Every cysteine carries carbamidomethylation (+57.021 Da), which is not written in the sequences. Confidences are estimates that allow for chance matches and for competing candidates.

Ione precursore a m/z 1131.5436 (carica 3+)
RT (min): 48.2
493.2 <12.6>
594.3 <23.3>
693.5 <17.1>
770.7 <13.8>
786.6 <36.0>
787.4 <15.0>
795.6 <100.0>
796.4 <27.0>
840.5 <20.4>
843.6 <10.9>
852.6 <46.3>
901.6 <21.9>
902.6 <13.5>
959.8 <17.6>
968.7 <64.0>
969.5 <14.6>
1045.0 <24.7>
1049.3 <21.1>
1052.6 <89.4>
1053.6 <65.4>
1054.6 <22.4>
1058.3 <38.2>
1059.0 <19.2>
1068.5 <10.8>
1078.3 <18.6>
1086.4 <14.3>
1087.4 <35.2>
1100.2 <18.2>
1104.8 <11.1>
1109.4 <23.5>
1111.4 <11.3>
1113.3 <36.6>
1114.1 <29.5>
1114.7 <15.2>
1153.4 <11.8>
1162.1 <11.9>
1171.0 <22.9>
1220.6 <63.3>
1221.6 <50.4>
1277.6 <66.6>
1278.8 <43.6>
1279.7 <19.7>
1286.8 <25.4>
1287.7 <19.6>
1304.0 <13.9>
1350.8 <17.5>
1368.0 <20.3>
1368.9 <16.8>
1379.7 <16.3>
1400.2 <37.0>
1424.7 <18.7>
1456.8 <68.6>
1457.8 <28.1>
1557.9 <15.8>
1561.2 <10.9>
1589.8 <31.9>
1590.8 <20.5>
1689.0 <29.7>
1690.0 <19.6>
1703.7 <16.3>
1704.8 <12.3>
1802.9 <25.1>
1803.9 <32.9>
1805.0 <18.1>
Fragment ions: y4 at 493.2 | y5 at 594.3 | y6 at 693.5 | y7 at 840.5 | y9 at 1052.6 | y11 at 1220.6 | y12 at 1277.6 | y15 at 1589.8 | y15²⁺ at 795.6 | y16²⁺ at 852.6 | y18²⁺ at 968.7 | y24²⁺ at 1304.0 | y25²⁺ at 1368.0 | y26²⁺ at 1424.7 | y29²⁺ at 1561.2 | b8 at 786.6 | b9 at 901.6 | b12 at 1286.8 | b14 at 1456.8 | b15 at 1557.9 | b16 at 1689.0 | b17 at 1803.9 | b20²⁺ at 1058.3 | b21²⁺ at 1087.4 | b23²⁺ at 1171.0 | b26²⁺ at 1350.8 | b27²⁺ at 1400.2 | y20-H2O²⁺ at 1045.0 | b21-H2O²⁺ at 1078.3 | b23-H2O²⁺ at 1162.1 | y9 iso1 at 1053.6 | y11 iso1 at 1221.6 | y12 iso1 at 1278.8 | b12 iso1 at 1287.7 | b14 iso1 at 1457.8 | y15 iso1 at 1590.8 | b16 iso1 at 1690.0 | b17 iso1 at 1805.0
Match: TAVSSVLQDKQEGITMN[Deamidated]PNTGPAPDFVTSCAR [weak, 45%] / TAVSSVLQDKQ[Deamidated]EGITMNPNTGPAPDFVTSCAR [very weak, 25%] / TAVSSVLQ[Deamidated]DKQEGITMNPNTGPAPDFVTSCAR [very weak, 10%] / TAVSSVLQDKQEGITMNPN[Deamidated]TGPAPDFVTSCAR [very weak, 10%]
Positional isomers that this scan does not fully resolve.

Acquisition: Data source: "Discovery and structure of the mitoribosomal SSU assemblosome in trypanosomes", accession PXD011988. Sample: Trypanosoma brucei brucei TREU927. Affinity-purified small subunit assembly intermediate of the Trypanosoma brucei mitochondrial ribosome was analysed by LC-MS/MS to inventory mitoribosomal proteins and maturation factors. The inventory supported a cryo-EM structure. No comparison groups are designed. Experimental condition: strain: TREU927; material: affinity-purified mitoribosomal small subunit assembly intermediate. Proteins were proteolysed with trypsin. Instrument of acquisition: LTQ Orbitrap Elite. Fragment tolerance: 0.5 m/z.